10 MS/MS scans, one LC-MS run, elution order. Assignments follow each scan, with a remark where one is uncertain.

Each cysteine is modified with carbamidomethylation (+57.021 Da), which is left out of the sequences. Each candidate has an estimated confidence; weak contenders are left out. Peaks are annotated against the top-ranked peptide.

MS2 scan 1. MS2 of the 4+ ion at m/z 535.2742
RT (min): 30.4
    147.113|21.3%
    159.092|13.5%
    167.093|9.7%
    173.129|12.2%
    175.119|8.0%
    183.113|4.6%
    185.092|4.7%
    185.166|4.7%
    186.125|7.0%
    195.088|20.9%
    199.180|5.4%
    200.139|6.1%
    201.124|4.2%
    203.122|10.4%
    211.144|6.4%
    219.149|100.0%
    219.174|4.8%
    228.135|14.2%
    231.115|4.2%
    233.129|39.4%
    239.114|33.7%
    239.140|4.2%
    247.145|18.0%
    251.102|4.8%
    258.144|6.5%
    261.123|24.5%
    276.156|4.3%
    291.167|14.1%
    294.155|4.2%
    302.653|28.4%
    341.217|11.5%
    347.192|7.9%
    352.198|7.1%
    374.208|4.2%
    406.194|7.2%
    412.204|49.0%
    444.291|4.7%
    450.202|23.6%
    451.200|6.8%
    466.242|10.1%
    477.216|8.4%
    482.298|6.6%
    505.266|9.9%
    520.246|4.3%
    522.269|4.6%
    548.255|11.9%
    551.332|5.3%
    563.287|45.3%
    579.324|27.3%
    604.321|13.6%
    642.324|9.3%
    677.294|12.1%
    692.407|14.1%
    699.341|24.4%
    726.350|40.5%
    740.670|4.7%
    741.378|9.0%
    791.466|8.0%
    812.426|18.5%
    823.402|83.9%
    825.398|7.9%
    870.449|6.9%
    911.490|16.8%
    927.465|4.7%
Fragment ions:
y1 +R: 175.119
y4 +IVG: 444.291
y5 +C: 604.321
y6 +H: 741.378
y7 +W: 927.465
y9^2 +PT: 563.287
b2 +KE: 258.144
b4 +FD: 520.246
y5-17^2: 294.155
W immonium: 159.092
Best match: KEFDKLYSPTWHCIVGR as its M+2 isotope [90%]
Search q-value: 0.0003
From protein: Dynein light chain (EmuJ_000941100, A0A068YHN2)

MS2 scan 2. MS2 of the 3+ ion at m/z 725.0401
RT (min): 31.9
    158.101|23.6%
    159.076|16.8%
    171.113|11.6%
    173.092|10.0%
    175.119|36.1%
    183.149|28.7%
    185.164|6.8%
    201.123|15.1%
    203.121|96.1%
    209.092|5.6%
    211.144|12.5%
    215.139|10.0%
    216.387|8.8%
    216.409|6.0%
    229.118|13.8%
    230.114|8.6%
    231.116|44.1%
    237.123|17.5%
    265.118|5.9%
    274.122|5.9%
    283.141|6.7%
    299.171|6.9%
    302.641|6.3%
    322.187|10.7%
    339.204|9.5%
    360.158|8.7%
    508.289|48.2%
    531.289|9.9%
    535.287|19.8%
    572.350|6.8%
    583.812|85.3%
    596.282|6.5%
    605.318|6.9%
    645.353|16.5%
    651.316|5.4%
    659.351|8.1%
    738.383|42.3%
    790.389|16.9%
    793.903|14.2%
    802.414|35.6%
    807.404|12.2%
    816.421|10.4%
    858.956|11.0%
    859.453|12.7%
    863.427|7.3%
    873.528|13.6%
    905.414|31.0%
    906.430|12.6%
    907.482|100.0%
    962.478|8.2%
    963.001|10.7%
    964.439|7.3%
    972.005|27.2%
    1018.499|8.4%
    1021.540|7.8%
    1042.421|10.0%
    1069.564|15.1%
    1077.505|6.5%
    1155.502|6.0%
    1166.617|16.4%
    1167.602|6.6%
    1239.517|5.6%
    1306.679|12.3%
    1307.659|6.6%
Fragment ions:
y1 +R: 175.119
y4 +GYL: 508.289
y7 +PSD: 807.404
y12^2: 645.353
y14^2 +GE: 738.383
y15^2 +Q: 802.414
y16^2 +I: 858.956
y17^2 +P: 907.482
y18^2 +E: 972.005
y19^2 +V: 1021.540
b2 +MV: 231.116
b3 +E: 360.158
y15-17^2: 793.903
y18-18^2: 963.001
a2: 203.121
internal-PI-28: 183.149
internal-VE-28: 201.123
internal-PI: 211.144
internal-VE: 229.118
internal-IQG: 299.171
internal-PIQ: 339.204
y16^2+i: 859.453
Best match: MVEPIQGEAGVRVPSDGYLR [99%]
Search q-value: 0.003
From protein: Ornithine aminotransferase (EmuJ_001032200, U6I0U1)

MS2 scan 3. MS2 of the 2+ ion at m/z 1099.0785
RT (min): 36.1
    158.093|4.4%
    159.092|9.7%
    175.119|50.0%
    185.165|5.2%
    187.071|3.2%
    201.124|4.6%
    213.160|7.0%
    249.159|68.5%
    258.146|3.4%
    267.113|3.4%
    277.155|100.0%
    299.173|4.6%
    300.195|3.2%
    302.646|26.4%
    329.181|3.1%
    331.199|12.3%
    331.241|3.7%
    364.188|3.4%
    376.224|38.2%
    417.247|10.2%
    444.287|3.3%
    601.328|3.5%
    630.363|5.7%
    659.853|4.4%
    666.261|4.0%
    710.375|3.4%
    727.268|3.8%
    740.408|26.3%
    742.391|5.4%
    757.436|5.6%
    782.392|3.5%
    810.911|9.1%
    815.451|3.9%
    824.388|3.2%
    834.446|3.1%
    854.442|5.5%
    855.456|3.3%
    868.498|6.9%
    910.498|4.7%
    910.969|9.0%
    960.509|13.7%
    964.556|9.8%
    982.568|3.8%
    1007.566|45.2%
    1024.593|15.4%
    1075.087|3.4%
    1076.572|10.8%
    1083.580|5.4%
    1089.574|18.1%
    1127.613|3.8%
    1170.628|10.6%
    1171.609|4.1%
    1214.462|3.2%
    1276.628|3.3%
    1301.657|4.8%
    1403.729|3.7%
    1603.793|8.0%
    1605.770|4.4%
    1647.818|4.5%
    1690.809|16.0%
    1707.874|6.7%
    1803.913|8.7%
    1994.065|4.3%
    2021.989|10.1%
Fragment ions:
y1 +R: 175.119
y3 +LE: 417.247
y6 +PSR: 757.436
y9 +PGL: 1024.593
y11^2 +MY: 659.853
y12^2 +T: 710.375
y14^2 +GS: 782.392
y15^2 +G: 810.911
y16 +S: 1707.874
y16^2: 854.442
y17^2 +L: 910.969
y18^2 +V: 960.509
b2 +YI: 277.155
b3 +V: 376.224
y1-17: 158.093
y6-17: 740.408
y8-17: 910.498
y9-17: 1007.566
y10-17: 1170.628
y11-17: 1301.657
y15-17: 1603.793
y16-17: 1690.809
y17-17: 1803.913
a2: 249.159
precursor-18^2: 1089.574
internal-IV-28: 185.165
internal-LS: 201.124
internal-IV: 213.160
internal-LSG: 258.146
internal-VLS: 300.195
Best match: YIVLSGGSTMYPGLPSRLER as its M+1 isotope [99%]
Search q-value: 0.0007
From protein: Actin protein 2 B (EmuJ_000801400, A0A068YDY9)

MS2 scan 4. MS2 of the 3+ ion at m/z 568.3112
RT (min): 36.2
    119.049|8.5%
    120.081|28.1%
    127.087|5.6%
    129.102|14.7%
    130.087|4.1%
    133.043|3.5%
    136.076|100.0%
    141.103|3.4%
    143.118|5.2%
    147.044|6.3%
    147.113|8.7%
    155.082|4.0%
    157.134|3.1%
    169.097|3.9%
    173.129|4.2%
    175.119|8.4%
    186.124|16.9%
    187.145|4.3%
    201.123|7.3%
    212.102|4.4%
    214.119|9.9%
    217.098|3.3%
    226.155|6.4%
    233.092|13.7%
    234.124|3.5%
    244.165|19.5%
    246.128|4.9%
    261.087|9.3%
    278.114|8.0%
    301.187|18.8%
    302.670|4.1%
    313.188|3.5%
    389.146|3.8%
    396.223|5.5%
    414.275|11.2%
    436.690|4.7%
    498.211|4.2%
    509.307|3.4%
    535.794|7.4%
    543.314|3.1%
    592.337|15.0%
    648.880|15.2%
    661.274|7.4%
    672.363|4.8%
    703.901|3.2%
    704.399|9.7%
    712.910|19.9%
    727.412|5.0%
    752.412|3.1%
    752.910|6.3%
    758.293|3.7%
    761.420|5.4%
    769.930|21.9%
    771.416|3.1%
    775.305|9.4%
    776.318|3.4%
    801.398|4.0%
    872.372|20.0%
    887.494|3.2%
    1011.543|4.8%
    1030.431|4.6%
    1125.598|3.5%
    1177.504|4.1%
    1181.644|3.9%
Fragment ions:
y1 +K: 147.113
y2 +P: 244.165
y3 +G: 301.187
y4 +L: 414.275
y5 +E: 543.314
y6 +E: 672.363
y7 +E: 801.398
y9^2 +RI: 535.794
y10^2 +L: 592.337
y11^2 +L: 648.880
y12^2 +Q: 712.910
y13^2 +N: 769.930
b2 +YN: 278.114
y1-18: 129.102
y1-17: 130.087
y2-18: 226.155
y12-18^2: 703.901
y12-17^2: 704.399
y13-17^2: 761.420
b2-17: 261.087
b3-17: 389.146
b6-17: 771.416
internal-GP-28: 127.087
internal-GP: 155.082
Y immonium: 136.076
Best match: YNQLLRIEEELGPK as its M+1 isotope [99%]
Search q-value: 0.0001
From protein: Enolase (EmuJ_000514200, A0A068Y6F2)

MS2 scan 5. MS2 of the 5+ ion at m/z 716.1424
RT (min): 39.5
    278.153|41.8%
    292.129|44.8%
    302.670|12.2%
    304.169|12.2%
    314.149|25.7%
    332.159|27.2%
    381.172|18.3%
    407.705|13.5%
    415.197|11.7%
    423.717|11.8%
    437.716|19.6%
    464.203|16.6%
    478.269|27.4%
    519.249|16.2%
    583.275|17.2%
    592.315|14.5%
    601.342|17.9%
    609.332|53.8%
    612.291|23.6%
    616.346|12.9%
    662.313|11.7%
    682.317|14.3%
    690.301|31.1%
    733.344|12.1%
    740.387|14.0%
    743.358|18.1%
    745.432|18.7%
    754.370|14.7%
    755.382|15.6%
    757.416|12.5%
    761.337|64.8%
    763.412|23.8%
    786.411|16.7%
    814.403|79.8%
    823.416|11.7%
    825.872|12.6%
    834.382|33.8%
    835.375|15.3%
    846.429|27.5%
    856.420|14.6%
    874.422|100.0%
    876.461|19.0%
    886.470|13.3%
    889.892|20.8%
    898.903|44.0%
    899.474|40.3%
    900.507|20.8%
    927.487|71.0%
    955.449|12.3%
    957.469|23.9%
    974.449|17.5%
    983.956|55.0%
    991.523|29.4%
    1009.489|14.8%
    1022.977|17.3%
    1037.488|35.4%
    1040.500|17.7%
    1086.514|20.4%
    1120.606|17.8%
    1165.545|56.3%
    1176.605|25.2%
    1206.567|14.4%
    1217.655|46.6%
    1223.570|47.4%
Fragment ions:
y2 +MK: 278.153
y4 +SI: 478.269
y5 +N: 592.315
y6 +Y: 755.382
y7 +T: 856.420
y8 +T: 957.469
y9 +E: 1086.514
y10 +H: 1223.570
y10^2: 612.291
y13^2 +NGI: 754.370
y14^2 +C: 834.382
y15^2 +E: 898.903
y16^2 +L: 955.449
y17^2 +G: 983.956
y18^2 +L: 1040.500
b3 +FRC: 464.203
b5 +PE: 690.301
b6 +A: 761.337
b6^2: 381.172
b7 +L: 874.422
b7^2: 437.716
b8 +Y: 1037.488
b8^2: 519.249
b9 +Q: 1165.545
b9^2: 583.275
y10-17: 1206.567
y14-17^2: 825.872
y15-18^2: 889.892
a6: 733.344
a7: 846.429
a8: 1009.489
internal-YQ: 292.129
internal-PSF-18: 314.149
internal-PSF: 332.159
Best match: FRCPEALYQPSFLGLECNGIHETTYNSIMK as its M+1 isotope [99%]
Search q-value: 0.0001

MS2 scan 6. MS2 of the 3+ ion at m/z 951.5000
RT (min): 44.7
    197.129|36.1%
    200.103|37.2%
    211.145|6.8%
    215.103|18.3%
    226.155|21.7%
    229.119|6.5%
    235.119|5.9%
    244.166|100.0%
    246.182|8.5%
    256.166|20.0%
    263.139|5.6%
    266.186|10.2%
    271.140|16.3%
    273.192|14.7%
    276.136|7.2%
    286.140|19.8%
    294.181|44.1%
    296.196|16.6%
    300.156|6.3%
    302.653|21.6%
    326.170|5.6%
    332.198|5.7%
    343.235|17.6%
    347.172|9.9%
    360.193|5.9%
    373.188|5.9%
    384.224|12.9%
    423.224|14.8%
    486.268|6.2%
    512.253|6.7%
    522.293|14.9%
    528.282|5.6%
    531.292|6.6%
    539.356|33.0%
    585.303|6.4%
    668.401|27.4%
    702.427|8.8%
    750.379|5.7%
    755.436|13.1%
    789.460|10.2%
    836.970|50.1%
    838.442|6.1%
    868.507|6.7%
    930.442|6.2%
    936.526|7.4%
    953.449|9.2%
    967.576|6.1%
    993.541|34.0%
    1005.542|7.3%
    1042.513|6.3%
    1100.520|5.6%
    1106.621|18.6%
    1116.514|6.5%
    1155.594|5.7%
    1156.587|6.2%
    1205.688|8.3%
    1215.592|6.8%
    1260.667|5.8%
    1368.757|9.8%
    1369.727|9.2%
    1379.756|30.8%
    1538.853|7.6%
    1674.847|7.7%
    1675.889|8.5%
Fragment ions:
y2 +PK: 244.166
y3 +V: 343.235
y5 +PV: 539.356
y6 +Y: 702.427
y7 +S: 789.460
y8 +F: 936.526
y9 +G: 993.541
y10 +I: 1106.621
y11 +V: 1205.688
y12 +Y: 1368.757
y14 +GI: 1538.853
y15 +H: 1675.889
y25^2: 1369.727
b3 +LAA: 256.166
b4 +Q: 384.224
b5 +F: 531.292
y2-18: 226.155
b6-17: 585.303
internal-AAQ: 271.140
internal-PVV: 296.196
internal-AQF: 347.172
internal-YPV: 360.193
Best match: LAAQFADAM[Oxidation]LQHGIYVIGFSYPVVPK as its M+1 isotope [98%]
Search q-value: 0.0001
From protein: 2 amino 3 ketobutyrate coenzyme A ligase (EmuJ_000107200, A0A087VY86)

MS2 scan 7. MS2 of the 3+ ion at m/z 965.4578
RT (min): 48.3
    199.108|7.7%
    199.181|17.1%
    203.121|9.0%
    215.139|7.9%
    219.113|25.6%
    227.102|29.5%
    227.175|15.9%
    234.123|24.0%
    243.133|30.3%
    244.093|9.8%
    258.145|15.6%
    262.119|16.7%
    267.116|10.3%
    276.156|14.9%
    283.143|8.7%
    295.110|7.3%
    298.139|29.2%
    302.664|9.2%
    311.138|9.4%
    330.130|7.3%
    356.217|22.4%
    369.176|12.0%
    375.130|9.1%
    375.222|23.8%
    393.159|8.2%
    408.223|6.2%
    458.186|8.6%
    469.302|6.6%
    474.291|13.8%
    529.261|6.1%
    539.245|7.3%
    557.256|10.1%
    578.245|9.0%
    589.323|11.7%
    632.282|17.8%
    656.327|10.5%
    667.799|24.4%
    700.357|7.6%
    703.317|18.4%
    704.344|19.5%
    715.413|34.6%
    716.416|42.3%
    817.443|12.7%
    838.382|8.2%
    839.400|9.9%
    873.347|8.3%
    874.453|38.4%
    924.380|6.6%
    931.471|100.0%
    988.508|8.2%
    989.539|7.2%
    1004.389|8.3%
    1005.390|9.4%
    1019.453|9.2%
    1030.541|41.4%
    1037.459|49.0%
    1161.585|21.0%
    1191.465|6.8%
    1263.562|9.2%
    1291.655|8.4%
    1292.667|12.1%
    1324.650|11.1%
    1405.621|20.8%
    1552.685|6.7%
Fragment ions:
y2 +EK: 276.156
y3 +V: 375.222
y4 +V: 474.291
y5 +D: 589.323
y6 +D: 704.344
y8 +GI: 874.453
y9 +G: 931.471
y10 +V: 1030.541
b2 +IL: 227.175
b9: 1037.459
b11 +PE: 1263.562
b13 +AA: 1405.621
b14 +F: 1552.685
y2-18: 258.145
b9-18: 1019.453
a2: 199.181
internal-PE-28: 199.108
internal-AF: 219.113
internal-PE: 227.102
internal-DQ: 244.093
internal-FY-28: 283.143
internal-PEA: 298.139
internal-FY: 311.138
internal-DDV: 330.130
internal-PEAA: 369.176
internal-MDQ: 375.130
Best match: ILSGEMDQYPEAAFYM[Oxidation]VGGIDDVVEK as its M+2 isotope [90%]
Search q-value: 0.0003
From protein: ATP synthase subunit beta (EmuJ_000752000, A0A068YCF1)

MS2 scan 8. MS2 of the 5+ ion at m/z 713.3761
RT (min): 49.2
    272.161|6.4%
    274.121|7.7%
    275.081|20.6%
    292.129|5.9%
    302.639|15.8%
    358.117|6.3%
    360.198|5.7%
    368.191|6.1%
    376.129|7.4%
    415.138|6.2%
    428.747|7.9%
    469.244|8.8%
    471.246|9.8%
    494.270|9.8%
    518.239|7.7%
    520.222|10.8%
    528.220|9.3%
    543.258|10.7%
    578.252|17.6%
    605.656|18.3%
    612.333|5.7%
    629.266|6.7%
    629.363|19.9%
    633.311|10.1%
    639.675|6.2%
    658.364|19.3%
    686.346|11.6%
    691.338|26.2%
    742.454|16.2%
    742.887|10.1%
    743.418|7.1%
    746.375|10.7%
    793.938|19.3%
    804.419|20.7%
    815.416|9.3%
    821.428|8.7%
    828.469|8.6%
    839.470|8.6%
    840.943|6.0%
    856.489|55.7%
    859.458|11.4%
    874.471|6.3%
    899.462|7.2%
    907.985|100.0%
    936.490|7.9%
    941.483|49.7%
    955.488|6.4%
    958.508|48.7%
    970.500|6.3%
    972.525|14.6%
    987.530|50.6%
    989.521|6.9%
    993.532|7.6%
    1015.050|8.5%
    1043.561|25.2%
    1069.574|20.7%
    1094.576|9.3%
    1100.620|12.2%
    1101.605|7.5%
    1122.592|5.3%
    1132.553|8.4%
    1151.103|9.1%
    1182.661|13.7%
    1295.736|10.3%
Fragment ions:
y5: 578.252
y6 +L: 691.338
y7 +I: 804.419
y8 +H: 941.483
y8^2: 471.246
y9 +K: 1069.574
y10 +L: 1182.661
y11 +L: 1295.736
y13^2 +YQ: 793.938
y14^2 +M: 859.458
y15^2 +P: 907.985
y15^3: 605.656
y16^2 +T: 958.508
y17^2 +L: 1015.050
y18^2 +G: 1043.561
y20^2 +GT: 1122.592
y21^2 +G: 1151.103
b6: 629.363
b7 +I: 742.454
b8 +N: 856.489
b8^2: 428.747
b9 +M: 987.530
b9^2: 494.270
b10 +I: 1100.620
y15-17^2: 899.462
b6-17: 612.333
b8-17: 839.470
b9-17: 970.500
internal-TGL: 272.161
internal-IC: 274.121
internal-CGG: 275.081
internal-YQ: 292.129
internal-CGGT: 376.129
internal-PMYQ: 520.222
internal-PMYQL: 633.311
Best match: KLTATNINMICGGTGLTPMYQLLKHILNSSDR as its M+2 isotope [99%]
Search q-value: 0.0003
From protein: NADH cytochrome b5 reductase 3 (EmuJ_000865900, A0A068YCN9)

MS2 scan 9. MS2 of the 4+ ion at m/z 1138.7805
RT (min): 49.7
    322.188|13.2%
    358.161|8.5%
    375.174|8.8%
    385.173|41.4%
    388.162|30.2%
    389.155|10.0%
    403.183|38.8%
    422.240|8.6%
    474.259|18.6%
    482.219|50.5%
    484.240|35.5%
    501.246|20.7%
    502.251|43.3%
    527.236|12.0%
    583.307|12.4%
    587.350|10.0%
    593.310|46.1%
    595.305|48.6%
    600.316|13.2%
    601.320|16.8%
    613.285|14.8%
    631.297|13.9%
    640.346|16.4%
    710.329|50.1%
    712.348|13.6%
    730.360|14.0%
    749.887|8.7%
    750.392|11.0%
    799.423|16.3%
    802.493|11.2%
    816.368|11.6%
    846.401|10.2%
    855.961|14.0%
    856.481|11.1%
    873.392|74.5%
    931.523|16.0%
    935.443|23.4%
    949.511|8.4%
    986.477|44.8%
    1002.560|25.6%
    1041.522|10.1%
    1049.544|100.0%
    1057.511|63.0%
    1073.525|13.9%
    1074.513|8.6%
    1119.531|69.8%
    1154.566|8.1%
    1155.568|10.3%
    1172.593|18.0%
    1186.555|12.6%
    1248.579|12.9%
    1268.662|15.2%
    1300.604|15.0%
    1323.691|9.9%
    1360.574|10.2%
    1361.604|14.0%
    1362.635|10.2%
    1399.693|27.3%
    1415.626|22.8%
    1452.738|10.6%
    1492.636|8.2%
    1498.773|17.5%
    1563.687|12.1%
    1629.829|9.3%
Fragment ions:
y2 +FR: 322.188
y3 +C: 482.219
y4 +I: 595.305
y5 +D: 710.329
y6 +Y: 873.392
y7 +L: 986.477
y8 +A: 1057.511
y9 +E: 1186.555
y10 +N: 1300.604
y11 +D: 1415.626
b4: 403.183
b5 +V: 502.251
b6 +V: 601.320
b7 +E: 730.360
b4-18: 385.173
b5-18: 484.240
b6-18: 583.307
b7-18: 712.348
a5: 474.259
Best match: VSDTVVEPYNATLSVHQLVESTDETFCIDNEALYDICFR as its M+2 isotope [60%]; or VSDTVVEPYN[Deamidated]ATLSVHQLVESTDETFCIDNEALYDICFR as its M+1 isotope [25%]; or VSDTVVEPYNATLSVHQ[Deamidated]LVESTDETFCIDNEALYDICFR as its M+1 isotope [5%]
A deamidated peptide is hard to tell from a heavier isotope of the unmodified one.
From protein: Tubulin beta-3 chain (TUB-3, Q9NFZ5)

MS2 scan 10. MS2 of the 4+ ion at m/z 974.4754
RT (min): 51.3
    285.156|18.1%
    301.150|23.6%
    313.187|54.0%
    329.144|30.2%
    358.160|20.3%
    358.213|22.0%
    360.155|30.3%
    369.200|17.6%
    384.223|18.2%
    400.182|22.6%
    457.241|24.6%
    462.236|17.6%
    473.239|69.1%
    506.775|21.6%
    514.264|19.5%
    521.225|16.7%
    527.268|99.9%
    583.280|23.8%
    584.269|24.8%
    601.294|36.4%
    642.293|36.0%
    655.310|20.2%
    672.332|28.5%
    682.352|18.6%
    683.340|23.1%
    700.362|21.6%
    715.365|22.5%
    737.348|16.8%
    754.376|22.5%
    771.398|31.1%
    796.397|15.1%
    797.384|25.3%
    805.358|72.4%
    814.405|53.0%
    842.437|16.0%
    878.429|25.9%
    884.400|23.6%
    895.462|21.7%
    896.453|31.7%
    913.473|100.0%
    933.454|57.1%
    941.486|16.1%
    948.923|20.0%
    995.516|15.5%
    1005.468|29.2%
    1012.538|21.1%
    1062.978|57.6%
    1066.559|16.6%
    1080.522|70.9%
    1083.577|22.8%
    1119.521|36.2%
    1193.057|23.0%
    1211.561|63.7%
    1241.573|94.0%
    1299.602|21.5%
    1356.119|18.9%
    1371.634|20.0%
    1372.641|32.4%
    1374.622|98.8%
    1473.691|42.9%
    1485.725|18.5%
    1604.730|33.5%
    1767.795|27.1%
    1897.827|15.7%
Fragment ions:
y3 +HGR: 369.200
y5 +SA: 527.268
y6 +D: 642.293
y7 +Y: 805.358
y8 +K: 933.454
y9 +F: 1080.522
y10 +M: 1211.561
y11 +Y: 1374.622
y12 +V: 1473.691
y12^2: 737.348
y13 +M: 1604.730
y14 +Y: 1767.795
y14^2: 884.400
y15^2 +E: 948.923
y16^2 +L: 1005.468
y17^2 +D: 1062.978
y18^2 +I: 1119.521
y19^2 +F: 1193.057
y20^2 +P: 1241.573
y22^2 +ND: 1356.119
b4: 313.187
b6 +SN: 514.264
b7 +S: 601.294
b8 +V: 700.362
b9 +N: 814.405
b10 +V: 913.473
b11 +V: 1012.538
b12 +A: 1083.577
b7-18: 583.280
b7-17: 584.269
b8-18: 682.352
b8-17: 683.340
b9-18: 796.397
b9-17: 797.384
b10-18: 895.462
b10-17: 896.453
b11-17: 995.516
b12-17: 1066.559
internal-AVN: 285.156
internal-NSV: 301.150
internal-VND: 329.144
internal-DLE: 358.160
internal-PFI: 358.213
internal-DPF: 360.155
internal-NVVA: 384.223
internal-AVND: 400.182
internal-DPFI: 473.239
internal-DLEY: 521.225
internal-PFIDLE: 715.365
Best match: AAVASNSVNVVAVNDPFIDLEYMVYMFKYDSAHGR as its M+2 isotope [99%]
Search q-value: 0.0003

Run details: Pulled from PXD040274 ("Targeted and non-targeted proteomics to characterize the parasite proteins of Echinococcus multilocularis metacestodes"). The sample was taken from Echinococcus multilocularis. Conditions of this sample: material: metacestode vesicle tissue; method: nanoLC C18, Q Exactive, data-dependent label-free. enzyme=trypsin. Fragmentation was done with HCD.